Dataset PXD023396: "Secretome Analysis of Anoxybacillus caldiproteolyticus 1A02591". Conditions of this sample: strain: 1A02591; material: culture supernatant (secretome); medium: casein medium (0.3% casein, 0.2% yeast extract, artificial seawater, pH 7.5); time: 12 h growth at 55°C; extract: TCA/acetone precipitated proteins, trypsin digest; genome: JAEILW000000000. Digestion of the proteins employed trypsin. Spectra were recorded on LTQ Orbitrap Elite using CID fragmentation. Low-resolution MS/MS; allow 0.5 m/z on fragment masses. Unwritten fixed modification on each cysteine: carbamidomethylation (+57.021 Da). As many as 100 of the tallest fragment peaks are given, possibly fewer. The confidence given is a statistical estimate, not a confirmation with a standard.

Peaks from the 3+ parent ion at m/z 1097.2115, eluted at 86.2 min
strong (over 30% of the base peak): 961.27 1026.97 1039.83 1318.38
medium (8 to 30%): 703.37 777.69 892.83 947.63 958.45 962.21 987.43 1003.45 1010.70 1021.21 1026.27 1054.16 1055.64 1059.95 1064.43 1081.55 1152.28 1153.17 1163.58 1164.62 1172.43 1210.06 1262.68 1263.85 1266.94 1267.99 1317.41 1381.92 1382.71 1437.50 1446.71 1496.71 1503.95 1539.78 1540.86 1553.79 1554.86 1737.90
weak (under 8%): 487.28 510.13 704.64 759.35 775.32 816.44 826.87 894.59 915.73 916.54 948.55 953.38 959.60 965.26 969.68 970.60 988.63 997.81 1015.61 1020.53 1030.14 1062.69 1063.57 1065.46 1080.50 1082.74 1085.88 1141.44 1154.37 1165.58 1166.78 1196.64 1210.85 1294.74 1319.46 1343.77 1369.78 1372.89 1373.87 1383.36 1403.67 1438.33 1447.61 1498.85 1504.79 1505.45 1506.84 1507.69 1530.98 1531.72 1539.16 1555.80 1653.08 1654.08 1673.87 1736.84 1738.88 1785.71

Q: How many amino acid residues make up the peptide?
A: A total of 31 residues.

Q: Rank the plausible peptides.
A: IVADEETNDLLGVHMVGPHVTDMISEAGLAR (almost certain)

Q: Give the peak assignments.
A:
487.28 y(5)
703.37 y(7)
777.69 y(15)^2+
816.44 y(8)
826.87 y(16)^2+
892.83 y(17)^2+
947.63 y(9)
948.55 y(9) isotope
961.27 y(18)^2+
987.43 b(9)
988.63 b(9) isotope
1010.70 y(19)^2+
1026.97 y(29)^3+
1062.69 y(10)
1064.43 b(20)^2+
1152.28 y(22)^2+
1163.58 y(11)
1164.62 y(11) isotope
1172.43 b(22)^2+
1196.64 b(11)-NH3
1210.06 y(23)^2+
1262.68 y(12)
1263.85 y(12) isotope
1266.94 y(24)^2+
1317.41 y(25)^2+
1369.78 b(13)
1381.92 y(26)^2+
1437.50 b(27)^2+ or y(27)-H2O^2+
1496.71 y(14)
1503.95 y(28)^2+
1506.84 b(14)
1539.16 y(29)^2+
1553.79 y(15)
1554.86 y(15) isotope
1736.84 b(16)
1737.90 b(16) isotope

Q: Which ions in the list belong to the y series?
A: y5, y7, y8, y9, y10, y11, y12, y14, y15, y16, y17, y18, y19, y22, y23, y24, y25, y26, y28 and y29.

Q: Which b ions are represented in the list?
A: b9, b13, b14, b16, b20 and b22.

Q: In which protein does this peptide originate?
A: Dihydrolipoyl dehydrogenase (HNR31_000138, A0A7W0BYF8), residues 406 to 436.

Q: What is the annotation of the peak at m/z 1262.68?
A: m/z 1262.68 is identified as y(12), representing the last 12 residues (VTDMISEAGLAR), charge 1+.